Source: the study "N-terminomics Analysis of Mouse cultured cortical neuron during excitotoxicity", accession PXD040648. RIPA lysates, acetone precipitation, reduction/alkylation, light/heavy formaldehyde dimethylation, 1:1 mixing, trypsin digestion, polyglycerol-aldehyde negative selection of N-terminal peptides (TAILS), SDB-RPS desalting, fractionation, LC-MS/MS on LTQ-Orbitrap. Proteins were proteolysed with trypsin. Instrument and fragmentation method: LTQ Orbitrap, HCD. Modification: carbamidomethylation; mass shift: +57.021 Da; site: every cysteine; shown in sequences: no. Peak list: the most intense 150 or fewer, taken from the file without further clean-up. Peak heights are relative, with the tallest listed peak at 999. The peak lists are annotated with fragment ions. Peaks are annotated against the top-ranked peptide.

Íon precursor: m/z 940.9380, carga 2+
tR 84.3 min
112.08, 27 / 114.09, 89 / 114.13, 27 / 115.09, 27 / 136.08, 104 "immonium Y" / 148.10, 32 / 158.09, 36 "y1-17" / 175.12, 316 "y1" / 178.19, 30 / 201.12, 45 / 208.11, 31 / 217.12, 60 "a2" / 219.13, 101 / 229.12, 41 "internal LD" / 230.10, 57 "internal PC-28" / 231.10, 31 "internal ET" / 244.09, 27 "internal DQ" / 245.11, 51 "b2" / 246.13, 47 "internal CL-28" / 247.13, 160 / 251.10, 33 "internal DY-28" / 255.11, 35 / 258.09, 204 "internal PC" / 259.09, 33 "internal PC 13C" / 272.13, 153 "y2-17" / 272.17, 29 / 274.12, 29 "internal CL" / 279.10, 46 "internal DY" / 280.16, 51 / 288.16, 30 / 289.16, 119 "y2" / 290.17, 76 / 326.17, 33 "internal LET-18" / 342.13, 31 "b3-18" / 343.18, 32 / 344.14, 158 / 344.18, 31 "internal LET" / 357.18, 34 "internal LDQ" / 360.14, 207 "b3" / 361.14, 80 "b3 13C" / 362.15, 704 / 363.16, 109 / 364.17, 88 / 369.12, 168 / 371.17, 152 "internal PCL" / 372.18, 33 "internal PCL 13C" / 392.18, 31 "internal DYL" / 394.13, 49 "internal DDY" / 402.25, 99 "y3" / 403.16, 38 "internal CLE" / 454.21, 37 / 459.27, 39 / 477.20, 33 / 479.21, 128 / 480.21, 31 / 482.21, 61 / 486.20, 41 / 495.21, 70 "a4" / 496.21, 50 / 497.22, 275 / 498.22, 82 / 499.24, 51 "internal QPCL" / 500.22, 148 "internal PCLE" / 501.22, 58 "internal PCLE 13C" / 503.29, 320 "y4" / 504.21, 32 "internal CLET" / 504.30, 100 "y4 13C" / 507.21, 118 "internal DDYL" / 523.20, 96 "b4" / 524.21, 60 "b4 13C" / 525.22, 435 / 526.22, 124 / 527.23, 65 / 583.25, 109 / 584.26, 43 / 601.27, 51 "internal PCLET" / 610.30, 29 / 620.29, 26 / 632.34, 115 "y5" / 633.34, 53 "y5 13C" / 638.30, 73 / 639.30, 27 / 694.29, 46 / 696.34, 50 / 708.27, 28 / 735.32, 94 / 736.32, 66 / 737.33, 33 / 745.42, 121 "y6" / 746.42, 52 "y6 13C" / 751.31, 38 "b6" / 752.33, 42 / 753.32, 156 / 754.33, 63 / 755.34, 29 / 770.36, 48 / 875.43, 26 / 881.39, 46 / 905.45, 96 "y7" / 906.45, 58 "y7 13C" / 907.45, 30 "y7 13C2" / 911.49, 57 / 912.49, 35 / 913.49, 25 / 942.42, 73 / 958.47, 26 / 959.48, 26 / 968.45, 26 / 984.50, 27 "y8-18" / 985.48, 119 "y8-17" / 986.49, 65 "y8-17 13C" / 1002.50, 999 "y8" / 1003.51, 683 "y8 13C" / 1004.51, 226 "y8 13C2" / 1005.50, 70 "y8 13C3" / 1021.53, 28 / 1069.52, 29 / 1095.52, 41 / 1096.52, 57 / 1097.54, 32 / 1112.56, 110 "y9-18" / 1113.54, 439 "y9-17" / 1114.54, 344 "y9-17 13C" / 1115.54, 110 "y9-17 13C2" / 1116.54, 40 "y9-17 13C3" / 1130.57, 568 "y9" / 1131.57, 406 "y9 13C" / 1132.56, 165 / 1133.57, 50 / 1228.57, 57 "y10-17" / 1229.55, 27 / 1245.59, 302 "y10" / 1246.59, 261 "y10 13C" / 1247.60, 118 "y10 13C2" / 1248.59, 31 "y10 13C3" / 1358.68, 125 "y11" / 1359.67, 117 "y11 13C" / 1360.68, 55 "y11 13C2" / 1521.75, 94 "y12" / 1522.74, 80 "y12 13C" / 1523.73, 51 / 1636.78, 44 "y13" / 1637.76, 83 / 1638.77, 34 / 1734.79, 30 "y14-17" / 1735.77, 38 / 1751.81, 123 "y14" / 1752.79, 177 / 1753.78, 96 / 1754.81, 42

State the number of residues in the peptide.
Number of residues: 15.

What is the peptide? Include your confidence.
(+28.03)-TDDYLDQPCLETINR (confidence 90%)

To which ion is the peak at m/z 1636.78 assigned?
Ion y13 is the peak at m/z 1636.78: the last 13 residues (DYLDQPCLETINR), charge 1+.

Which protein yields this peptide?
Rab GDP dissociation inhibitor alpha (Gdi1, P50396), residues 194 to 208.

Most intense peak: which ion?
The ion at m/z 1002.50 is y8, corresponding to the last 8 residues (PCLETINR), charge 1+.